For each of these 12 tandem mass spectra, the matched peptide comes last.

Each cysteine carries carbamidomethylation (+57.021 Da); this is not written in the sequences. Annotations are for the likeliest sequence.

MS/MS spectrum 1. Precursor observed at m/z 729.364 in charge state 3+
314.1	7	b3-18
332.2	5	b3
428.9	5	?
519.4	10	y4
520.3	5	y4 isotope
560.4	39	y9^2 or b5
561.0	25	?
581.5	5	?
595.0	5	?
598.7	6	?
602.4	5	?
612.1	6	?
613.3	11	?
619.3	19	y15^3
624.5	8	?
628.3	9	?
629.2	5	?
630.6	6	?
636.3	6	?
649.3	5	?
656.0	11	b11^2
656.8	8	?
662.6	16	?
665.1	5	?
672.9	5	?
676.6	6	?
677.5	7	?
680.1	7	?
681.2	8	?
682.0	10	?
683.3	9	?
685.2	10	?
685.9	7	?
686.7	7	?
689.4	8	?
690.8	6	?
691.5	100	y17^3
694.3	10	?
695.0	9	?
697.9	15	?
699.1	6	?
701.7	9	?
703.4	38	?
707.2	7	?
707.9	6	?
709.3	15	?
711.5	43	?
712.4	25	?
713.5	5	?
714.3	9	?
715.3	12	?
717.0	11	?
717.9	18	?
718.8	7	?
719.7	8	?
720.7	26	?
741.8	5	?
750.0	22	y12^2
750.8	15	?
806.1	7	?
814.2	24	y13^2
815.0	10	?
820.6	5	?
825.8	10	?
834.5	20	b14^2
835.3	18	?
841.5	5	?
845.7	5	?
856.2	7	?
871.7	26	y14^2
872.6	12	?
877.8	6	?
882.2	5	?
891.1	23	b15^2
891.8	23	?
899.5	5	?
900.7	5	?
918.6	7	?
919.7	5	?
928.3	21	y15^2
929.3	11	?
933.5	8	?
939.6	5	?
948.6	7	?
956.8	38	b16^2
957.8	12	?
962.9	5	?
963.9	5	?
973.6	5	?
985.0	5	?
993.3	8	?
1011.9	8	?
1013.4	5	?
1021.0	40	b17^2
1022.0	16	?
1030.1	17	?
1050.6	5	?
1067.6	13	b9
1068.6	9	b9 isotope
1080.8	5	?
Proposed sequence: DSELDKHLESRVEEIMQK [99%]
PTMs: none | Share of listed intensity explained: 36% | Protein match: Protein phosphatase 1B (Ppm1b, P36993) | Taxon: Mus musculus

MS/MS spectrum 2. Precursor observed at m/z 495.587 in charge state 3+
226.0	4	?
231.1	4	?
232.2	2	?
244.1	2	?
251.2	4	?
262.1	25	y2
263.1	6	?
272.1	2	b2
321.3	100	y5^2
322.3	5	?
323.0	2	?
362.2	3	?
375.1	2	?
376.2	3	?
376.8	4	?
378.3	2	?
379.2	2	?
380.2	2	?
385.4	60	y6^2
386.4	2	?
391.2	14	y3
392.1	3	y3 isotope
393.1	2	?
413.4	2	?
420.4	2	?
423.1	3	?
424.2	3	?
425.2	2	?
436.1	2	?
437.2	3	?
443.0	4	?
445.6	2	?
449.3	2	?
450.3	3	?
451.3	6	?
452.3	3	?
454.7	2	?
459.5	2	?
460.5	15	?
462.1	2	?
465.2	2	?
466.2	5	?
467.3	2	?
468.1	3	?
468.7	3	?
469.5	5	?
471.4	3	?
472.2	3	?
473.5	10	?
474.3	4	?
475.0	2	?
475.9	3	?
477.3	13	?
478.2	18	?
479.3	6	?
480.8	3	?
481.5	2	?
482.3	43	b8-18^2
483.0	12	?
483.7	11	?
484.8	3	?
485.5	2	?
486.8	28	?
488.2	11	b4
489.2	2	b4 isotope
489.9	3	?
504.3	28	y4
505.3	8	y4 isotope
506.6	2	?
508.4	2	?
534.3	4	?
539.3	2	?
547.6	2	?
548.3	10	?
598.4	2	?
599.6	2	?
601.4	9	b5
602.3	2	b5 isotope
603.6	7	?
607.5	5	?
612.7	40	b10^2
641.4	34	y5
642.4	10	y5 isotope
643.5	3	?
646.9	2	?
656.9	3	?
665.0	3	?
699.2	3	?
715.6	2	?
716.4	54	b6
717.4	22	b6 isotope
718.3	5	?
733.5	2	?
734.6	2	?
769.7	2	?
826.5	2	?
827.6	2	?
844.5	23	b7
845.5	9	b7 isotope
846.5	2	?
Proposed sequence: RDSELDKHLESR [99%]
PTMs: none | Share of listed intensity explained: 61% | Protein match: Protein phosphatase 1B (Ppm1b, P36993) | Taxon: Mus musculus

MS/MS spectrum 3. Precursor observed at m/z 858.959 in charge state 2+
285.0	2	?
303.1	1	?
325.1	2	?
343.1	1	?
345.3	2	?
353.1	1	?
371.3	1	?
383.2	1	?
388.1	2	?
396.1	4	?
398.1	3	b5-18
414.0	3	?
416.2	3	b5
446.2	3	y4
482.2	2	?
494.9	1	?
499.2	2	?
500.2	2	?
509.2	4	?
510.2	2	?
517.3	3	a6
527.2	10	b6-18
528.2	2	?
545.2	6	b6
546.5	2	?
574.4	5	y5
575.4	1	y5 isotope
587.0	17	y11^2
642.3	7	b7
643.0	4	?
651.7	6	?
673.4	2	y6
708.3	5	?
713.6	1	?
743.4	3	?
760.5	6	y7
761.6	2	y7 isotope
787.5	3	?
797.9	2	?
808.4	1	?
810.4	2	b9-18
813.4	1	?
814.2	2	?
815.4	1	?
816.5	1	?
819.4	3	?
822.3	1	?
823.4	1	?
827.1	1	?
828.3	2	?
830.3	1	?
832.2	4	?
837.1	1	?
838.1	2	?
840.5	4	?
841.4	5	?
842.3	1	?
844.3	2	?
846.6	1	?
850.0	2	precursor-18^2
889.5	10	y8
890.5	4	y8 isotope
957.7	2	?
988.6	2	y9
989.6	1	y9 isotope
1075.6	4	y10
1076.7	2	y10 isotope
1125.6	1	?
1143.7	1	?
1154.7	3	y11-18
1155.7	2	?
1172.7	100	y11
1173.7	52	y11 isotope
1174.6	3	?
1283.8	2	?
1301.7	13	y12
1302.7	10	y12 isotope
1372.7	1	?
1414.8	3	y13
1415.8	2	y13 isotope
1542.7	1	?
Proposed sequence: SGSALEPSVESVKTGIR [99%]
PTMs: none | Share of listed intensity explained: 72% | Protein match: Protein phosphatase 1B (Ppm1b, P36993) | Taxon: Mus musculus

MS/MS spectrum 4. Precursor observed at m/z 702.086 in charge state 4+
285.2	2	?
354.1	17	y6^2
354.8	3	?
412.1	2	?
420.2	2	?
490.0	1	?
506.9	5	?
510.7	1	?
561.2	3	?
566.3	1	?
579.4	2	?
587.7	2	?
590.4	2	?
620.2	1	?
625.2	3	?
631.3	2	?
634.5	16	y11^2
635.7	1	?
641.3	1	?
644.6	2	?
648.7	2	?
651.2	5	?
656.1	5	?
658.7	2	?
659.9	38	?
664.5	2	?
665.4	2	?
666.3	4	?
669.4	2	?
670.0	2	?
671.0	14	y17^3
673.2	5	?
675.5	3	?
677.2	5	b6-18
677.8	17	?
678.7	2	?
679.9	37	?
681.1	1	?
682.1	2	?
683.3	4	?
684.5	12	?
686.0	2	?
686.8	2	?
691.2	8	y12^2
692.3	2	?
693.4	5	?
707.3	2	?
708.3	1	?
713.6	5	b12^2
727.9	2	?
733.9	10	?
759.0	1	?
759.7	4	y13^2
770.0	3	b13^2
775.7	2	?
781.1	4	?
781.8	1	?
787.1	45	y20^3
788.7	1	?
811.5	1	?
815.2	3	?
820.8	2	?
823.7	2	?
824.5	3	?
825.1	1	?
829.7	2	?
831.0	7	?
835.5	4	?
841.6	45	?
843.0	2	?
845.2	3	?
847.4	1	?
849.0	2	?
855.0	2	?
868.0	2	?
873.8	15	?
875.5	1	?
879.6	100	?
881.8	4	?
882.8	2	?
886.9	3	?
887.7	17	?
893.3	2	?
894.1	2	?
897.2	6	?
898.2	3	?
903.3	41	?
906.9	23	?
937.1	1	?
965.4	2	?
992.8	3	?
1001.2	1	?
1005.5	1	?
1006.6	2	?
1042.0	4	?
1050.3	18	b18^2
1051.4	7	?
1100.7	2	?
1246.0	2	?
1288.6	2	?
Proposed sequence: VANYCSTHLLEHITTNEDFRAADK [99%]
PTMs: only the fixed ones | Share of listed intensity explained: 20% | Protein match: Protein phosphatase 1B (Ppm1b, P36993) | Taxon: Mus musculus

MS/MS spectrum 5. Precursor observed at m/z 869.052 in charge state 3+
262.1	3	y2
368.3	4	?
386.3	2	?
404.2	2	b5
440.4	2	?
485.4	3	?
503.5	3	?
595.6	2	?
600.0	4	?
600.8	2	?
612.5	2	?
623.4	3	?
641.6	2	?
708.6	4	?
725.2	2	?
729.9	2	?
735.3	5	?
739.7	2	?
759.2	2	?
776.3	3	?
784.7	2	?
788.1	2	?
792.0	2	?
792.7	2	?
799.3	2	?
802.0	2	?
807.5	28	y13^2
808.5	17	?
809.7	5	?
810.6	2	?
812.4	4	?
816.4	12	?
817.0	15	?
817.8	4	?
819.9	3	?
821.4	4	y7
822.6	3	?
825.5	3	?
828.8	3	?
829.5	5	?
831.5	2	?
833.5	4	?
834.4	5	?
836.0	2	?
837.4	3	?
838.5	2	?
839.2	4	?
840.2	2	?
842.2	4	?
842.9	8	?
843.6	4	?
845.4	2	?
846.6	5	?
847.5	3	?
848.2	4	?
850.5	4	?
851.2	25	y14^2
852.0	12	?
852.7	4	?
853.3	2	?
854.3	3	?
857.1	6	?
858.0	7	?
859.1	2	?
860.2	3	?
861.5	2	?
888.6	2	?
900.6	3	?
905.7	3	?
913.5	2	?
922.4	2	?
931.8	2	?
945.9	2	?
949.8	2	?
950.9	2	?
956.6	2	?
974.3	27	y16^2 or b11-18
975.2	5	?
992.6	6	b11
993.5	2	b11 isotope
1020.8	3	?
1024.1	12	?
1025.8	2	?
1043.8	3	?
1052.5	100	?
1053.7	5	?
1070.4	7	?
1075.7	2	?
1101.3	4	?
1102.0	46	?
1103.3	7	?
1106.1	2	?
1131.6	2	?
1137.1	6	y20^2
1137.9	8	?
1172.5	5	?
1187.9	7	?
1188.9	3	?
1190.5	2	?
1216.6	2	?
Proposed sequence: SGSTAVGVM(+15.99)VSPTHM(+15.99)YFINCGDSR [98%]
PTMs: oxidation on M9 and oxidation on M15 | Share of listed intensity explained: 18% | Protein match: Protein phosphatase 1B (Ppm1b, P36993) | Taxon: Mus musculus

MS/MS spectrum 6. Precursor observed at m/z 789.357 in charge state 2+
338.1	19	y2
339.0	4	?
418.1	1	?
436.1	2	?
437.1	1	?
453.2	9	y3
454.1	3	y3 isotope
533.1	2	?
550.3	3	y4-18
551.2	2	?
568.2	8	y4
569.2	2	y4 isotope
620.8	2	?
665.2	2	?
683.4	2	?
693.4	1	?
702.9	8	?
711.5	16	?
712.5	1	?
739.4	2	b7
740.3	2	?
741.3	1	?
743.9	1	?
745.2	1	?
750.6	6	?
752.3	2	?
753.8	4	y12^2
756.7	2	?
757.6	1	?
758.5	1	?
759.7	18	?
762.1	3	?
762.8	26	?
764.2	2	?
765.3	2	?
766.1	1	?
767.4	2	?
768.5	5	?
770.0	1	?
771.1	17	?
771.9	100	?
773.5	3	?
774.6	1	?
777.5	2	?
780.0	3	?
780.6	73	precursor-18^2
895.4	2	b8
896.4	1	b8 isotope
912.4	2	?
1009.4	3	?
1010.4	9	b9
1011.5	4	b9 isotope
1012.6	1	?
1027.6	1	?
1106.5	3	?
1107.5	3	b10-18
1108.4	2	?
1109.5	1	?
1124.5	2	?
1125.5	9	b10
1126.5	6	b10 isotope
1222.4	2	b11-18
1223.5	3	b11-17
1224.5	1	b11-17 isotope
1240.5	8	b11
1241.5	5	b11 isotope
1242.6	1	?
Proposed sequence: AFGSGYRRDDDYR [99%]
PTMs: none | Share of listed intensity explained: 40% | Protein match: Eukaryotic translation initiation factor 4B (Eif4b, Q8BGD9) | Taxon: Mus musculus

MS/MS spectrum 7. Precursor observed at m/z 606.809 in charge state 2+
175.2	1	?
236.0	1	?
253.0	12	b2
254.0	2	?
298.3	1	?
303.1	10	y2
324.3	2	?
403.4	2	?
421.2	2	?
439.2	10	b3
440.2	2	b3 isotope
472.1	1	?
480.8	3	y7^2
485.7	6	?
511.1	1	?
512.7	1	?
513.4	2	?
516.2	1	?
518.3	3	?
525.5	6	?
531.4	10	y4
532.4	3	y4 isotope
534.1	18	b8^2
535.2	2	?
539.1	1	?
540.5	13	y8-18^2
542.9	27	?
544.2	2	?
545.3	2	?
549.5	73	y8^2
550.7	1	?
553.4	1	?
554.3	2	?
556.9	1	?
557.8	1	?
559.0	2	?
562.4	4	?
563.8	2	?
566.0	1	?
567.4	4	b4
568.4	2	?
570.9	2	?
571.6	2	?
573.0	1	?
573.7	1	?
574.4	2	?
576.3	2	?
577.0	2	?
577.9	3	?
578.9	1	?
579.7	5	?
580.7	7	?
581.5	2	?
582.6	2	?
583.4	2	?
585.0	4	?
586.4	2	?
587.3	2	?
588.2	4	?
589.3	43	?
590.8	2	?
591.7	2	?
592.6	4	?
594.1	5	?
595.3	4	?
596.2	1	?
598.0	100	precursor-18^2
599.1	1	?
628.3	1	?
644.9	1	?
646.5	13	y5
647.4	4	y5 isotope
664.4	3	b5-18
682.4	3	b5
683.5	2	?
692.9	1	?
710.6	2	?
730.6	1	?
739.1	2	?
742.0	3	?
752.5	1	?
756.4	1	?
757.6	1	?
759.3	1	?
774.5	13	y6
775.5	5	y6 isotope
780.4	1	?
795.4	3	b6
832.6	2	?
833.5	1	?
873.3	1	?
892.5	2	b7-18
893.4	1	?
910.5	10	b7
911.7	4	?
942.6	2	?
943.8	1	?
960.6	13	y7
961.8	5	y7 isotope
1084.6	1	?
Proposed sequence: DHWKDLDRK [99%]
PTMs: none | Share of listed intensity explained: 59% | Protein match: Eukaryotic translation initiation factor 4B (Eif4b, Q8BGD9) | Taxon: Mus musculus

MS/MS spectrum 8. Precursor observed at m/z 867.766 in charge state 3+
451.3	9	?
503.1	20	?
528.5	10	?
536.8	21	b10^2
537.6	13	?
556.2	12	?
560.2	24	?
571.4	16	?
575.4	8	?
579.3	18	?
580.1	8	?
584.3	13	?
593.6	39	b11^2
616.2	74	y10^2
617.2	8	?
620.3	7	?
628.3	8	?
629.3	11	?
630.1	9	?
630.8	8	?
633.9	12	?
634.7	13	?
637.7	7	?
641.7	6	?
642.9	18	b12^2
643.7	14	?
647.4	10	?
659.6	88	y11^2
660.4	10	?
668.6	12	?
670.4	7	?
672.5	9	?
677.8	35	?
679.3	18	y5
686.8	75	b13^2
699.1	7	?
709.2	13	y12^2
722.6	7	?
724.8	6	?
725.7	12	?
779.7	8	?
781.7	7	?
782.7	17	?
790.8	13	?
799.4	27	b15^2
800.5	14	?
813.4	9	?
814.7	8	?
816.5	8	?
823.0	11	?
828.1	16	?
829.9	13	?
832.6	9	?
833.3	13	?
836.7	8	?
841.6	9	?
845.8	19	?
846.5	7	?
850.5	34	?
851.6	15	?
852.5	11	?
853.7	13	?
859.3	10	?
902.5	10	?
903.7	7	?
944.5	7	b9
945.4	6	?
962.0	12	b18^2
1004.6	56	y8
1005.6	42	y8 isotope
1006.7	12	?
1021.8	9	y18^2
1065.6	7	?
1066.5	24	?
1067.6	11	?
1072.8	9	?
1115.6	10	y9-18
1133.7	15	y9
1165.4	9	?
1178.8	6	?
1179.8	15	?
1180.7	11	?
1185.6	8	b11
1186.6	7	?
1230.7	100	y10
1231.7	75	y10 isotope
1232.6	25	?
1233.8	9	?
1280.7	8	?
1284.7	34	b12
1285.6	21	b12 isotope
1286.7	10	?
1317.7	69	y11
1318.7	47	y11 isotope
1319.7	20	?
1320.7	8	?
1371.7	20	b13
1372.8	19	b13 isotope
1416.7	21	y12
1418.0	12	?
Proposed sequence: CVDGKGPTEQLVSPEPEVYEIVR [90%]
PTMs: only the fixed ones | Share of listed intensity explained: 52% | Protein match: Protein phosphatase 1B (Ppm1b, P36993) | Taxon: Mus musculus

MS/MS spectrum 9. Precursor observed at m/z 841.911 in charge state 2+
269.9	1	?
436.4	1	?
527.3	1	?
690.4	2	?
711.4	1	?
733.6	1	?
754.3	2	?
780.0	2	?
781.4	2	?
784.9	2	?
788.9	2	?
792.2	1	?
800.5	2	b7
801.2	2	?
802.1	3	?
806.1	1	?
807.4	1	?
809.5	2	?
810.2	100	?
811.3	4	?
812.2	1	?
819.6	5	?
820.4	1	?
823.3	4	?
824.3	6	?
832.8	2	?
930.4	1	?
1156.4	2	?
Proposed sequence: LRQEGSEEGM(+15.99)YVLR [90%]
PTMs: oxidation on M10 | Share of listed intensity explained: 1% | Protein match: Tyrosine-protein kinase JAK1 (Jak1, P52332) | Taxon: Mus musculus

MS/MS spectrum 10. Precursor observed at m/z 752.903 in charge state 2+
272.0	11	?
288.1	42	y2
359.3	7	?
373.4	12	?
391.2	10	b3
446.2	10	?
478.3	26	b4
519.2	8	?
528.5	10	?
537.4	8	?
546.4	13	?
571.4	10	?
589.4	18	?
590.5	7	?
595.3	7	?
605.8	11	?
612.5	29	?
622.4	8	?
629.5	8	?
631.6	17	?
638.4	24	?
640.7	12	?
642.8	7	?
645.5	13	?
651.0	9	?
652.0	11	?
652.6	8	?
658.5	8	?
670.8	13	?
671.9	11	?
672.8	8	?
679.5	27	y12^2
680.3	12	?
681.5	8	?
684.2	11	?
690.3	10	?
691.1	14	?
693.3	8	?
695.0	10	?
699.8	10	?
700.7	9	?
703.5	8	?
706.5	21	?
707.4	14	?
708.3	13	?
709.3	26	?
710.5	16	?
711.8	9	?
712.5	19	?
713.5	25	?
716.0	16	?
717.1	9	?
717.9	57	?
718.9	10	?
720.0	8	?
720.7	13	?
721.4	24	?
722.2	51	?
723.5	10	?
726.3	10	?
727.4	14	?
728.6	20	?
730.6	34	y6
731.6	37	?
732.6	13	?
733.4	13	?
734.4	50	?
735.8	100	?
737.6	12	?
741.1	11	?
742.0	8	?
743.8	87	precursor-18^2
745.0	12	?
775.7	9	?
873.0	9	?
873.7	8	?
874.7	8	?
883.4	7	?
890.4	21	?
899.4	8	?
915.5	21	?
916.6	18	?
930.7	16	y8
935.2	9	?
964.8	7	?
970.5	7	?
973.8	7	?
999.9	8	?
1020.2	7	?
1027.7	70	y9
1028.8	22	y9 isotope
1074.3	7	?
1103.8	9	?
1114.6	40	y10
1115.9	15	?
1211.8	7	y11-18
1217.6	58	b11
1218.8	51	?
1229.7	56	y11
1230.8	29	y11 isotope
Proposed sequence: FKDSPTVVVEDLR [99%]
PTMs: none | Share of listed intensity explained: 29% | Protein match: Arf-GAP with coiled-coil, ANK repeat and PH domain-containing protein 2 (Acap2, Q6ZQK5) | Taxon: Mus musculus

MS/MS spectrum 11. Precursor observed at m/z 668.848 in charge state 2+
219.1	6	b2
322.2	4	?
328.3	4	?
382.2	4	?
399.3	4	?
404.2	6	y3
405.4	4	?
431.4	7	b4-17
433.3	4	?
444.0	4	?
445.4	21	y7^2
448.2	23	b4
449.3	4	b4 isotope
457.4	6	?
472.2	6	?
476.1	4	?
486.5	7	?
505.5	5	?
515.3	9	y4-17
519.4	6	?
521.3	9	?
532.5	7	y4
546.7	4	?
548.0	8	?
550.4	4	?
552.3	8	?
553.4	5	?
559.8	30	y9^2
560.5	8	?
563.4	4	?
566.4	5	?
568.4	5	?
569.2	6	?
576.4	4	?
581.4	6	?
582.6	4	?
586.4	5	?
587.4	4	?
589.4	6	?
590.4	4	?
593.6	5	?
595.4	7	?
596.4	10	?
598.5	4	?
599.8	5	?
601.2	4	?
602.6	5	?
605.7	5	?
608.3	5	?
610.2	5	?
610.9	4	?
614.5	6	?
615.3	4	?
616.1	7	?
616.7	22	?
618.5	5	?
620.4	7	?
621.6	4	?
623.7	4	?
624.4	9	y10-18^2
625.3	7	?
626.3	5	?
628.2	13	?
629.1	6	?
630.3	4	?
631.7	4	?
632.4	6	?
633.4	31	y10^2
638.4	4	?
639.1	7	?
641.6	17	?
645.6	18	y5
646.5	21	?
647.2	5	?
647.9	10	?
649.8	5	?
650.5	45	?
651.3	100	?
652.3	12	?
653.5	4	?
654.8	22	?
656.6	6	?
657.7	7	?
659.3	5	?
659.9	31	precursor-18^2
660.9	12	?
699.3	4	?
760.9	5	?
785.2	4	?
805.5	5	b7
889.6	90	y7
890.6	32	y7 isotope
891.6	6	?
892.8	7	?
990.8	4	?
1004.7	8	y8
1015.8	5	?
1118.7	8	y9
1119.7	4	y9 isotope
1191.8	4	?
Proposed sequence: AFNDPFIQKEK [99%]
PTMs: none | Share of listed intensity explained: 35% | Protein match: Heat shock protein 105 kDa (Hsph1, Q61699) | Taxon: Mus musculus

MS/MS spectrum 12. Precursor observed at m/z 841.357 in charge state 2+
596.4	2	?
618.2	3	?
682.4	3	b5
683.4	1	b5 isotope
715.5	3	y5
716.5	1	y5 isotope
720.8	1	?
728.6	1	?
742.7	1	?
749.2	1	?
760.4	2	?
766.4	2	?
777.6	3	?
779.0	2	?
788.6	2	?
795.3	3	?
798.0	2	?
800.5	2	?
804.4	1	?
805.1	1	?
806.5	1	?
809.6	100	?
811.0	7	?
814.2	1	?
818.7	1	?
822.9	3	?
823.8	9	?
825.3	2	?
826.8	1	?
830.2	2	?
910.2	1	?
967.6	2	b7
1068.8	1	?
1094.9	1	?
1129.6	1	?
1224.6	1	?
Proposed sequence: (+42.01)-M(+15.99)EEYAREPCPWR [90%]
PTMs: acetylation on the N-terminus and oxidation on M1 | Share of listed intensity explained: 6%

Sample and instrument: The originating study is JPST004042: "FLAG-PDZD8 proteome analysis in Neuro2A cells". Biological source: Mus musculus. The study identifies proteins that bind PDZD8 in mouse Neuro2A cells. The FLAG-PDZD8 complex was immunopurified from cells stably expressing FLAG-PDZD8 or a control vector, separated by SDS-PAGE and analysed by shotgun proteomics; proteins found in the control were subtracted. Digestion was done with trypsin. Source instrument: LTQ Orbitrap. Fragment masses are of low resolution, good to about 0.5 m/z.